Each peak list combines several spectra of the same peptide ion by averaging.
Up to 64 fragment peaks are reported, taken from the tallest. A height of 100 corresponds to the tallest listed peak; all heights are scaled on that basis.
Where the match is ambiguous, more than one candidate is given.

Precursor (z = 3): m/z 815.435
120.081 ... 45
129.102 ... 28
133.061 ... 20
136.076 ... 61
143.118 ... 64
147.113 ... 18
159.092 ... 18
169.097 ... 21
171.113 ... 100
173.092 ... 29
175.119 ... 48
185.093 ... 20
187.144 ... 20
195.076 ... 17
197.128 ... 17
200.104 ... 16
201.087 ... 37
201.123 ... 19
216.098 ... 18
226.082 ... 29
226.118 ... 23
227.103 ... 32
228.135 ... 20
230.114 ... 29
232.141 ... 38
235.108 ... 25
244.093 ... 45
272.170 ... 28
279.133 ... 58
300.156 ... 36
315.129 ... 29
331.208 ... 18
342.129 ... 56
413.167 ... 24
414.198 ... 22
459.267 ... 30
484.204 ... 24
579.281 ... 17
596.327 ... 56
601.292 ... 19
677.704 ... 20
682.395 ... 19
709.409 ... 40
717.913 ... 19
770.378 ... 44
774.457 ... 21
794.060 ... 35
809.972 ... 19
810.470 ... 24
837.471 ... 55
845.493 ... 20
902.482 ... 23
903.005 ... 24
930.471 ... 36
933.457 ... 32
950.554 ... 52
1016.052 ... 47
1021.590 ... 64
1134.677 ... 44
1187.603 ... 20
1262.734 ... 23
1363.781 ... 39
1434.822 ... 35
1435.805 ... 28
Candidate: VAENPEDAALATQLALQLHQVGR [0.99]
Mods: none | Elemental formula: C105H174N32O35 | Matched intensity: 66% | Organism: Escherichia coli | Stretches of unproven order: V1-A2, P5-E6
Explained peaks:
120.081 ... 45 none
129.102 ... 28 none
133.061 ... 20 none
136.076 ... 61 none
143.118 ... 64 a2
147.113 ... 18 none
159.092 ... 18 none
169.097 ... 21 none
171.113 ... 100 b2
173.092 ... 29 int. AT
175.119 ... 48 y1
185.093 ... 20 none
187.144 ... 20 none
195.076 ... 17 none
197.128 ... 17 none
200.104 ... 16 none
201.087 ... 37 int. AE
201.123 ... 19 none
216.098 ... 18 int. EN-CO
226.082 ... 29 int. EN-H2O
226.118 ... 23 none
227.103 ... 32 int. PE
228.135 ... 20 int. QV
230.114 ... 29 int. TQ
232.141 ... 38 y2
235.108 ... 25 none
244.093 ... 45 int. EN
272.170 ... 28 none
279.133 ... 58 none
300.156 ... 36 b3
315.129 ... 29 int. AEN
331.208 ... 18 y3
342.129 ... 56 int. PED
413.167 ... 24 int. PEDA
414.198 ... 22 b4
459.267 ... 30 y4
484.204 ... 24 int. PEDAA
579.281 ... 17 none
596.327 ... 56 y5
601.292 ... 19 none
677.704 ... 20 none
682.395 ... 19 y12++
709.409 ... 40 y6
717.913 ... 19 y13++
770.378 ... 44 none
774.457 ... 21 y14++
794.060 ... 35 none
809.972 ... 19 y15++
810.470 ... 24 y15++ isotope
837.471 ... 55 y7
845.493 ... 20 y16++
902.482 ... 23 none
903.005 ... 24 y17++
930.471 ... 36 none
933.457 ... 32 none
950.554 ... 52 y8
1016.052 ... 47 y19++
1021.590 ... 64 y9
1134.677 ... 44 y10
1187.603 ... 20 none
1262.734 ... 23 y11
1363.781 ... 39 y12
1434.822 ... 35 y13
1435.805 ... 28 y13 isotope

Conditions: Source species: Escherichia coli. Fragmentation type: HCD.